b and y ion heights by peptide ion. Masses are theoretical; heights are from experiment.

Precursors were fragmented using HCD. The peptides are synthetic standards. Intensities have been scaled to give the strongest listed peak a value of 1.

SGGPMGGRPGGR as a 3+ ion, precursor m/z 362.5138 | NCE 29
(145.061 | 0.25) [b2]
(175.119 | 0.11) [y1]
(193.611 | 0.01) [y4^2]
(202.082 | 0.05) [b3]
(232.140 | 0.01) [y2]
(289.162 | 0.01) [y3]
(300.172 | 0.04) [y6^2]
(328.683 | 0.72) [y7^2]
(386.215 | 0.20) [y4]
(394.203 | 1.00) [y8^2]
(399.190 | 0.02) [b9^2]
(442.730 | 0.45) [y9^2]
(471.240 | 0.54) [y10^2]
(499.751 | 0.63) [y11^2]
(656.359 | 0.01) [y7]
(787.399 | 0.01) [y8]

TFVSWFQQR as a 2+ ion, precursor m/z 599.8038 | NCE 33
(175.119 | 0.15) [y1]
(249.123 | 0.78) [b2]
(303.178 | 0.05) [y2]
(348.192 | 0.07) [b3]
(382.696 | 0.03) [y5^2]
(431.236 | 0.11) [y3]
(435.224 | 0.05) [b4]
(578.305 | 0.29) [y4]
(764.384 | 0.35) [y5]
(851.416 | 1.00) [y6]
(950.484 | 0.66) [y7]

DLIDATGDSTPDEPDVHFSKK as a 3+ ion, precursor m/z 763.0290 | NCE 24
(147.113 | 0.03) [y1]
(229.118 | 0.47) [b2]
(342.202 | 0.15) [b3]
(362.240 | 0.02) [y3]
(457.229 | 0.10) [b4]
(479.261 | 0.03) [y8^2]
(528.266 | 0.07) [b5]
(629.314 | 0.09) [b6]
(646.367 | 0.04) [y5]
(649.822 | 0.15) [y11^2]
(700.346 | 0.02) [y12^2]
(743.862 | 0.10) [y13^2]
(745.436 | 0.03) [y6]
(801.362 | 0.09) [b8]
(801.376 | 0.09) [y14^2]
(829.886 | 0.40) [y15^2]
(880.410 | 0.41) [y16^2]
(915.929 | 0.31) [y17^2]
(957.515 | 0.09) [y8]
(973.442 | 1.00) [y18^2]
(1029.984 | 0.37) [y19^2]
(1298.638 | 0.11) [y11]